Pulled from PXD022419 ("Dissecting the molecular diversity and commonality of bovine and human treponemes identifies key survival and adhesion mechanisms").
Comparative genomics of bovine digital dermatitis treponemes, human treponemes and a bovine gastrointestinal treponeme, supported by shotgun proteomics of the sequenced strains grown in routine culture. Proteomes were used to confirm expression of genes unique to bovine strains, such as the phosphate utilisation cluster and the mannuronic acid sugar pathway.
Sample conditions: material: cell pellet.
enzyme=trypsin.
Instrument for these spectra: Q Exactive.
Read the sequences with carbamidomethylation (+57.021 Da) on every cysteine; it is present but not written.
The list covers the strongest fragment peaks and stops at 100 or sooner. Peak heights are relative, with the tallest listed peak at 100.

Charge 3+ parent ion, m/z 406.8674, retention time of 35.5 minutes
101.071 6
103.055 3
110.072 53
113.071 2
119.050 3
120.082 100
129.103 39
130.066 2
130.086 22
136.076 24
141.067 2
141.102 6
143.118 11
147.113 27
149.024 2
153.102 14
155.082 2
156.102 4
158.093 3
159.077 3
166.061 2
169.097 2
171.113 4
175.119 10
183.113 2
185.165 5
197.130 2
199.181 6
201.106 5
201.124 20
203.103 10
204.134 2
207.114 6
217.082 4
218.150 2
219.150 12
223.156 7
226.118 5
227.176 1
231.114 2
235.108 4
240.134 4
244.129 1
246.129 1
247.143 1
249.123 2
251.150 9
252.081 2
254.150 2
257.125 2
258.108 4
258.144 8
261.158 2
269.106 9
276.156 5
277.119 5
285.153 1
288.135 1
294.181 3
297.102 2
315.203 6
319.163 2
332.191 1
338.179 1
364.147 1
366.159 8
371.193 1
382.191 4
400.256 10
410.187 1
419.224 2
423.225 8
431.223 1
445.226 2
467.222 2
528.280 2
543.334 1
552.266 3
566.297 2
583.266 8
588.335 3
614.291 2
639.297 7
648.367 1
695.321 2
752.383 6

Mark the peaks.
147.11 y1 +K; 276.16 y2 +E; 423.23 y3 +F; 552.27 y4 +E; 639.30 y5 +S; 752.38 y6 +L; 445.23 y7^2 +H; 129.10 y1-18; 130.09 y1-17; 258.14 y2-18; 130.07 y2-17^2; 171.11 a2; 183.11 int LS-18; 201.12 int LS; 217.08 int SE; 223.16 int HL-28; 249.12 int EF-28; 251.15 int HL; 269.11 int MH; 277.12 int EF; 366.16 int PMH; 382.19 int MHL; 695.32 int PMHLSE; 110.07 imm(H); 120.08 imm(F)

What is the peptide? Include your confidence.
TPMHLSEFEK (confidence 0.99)

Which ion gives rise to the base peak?
The identity of the m/z 120.082 peak is imm(F): the immonium ion of phenylalanine.

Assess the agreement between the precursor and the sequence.
Using the theoretical m/z of 406.8656, one obtains an error of +4.4 ppm.

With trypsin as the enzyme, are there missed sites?
None were missed.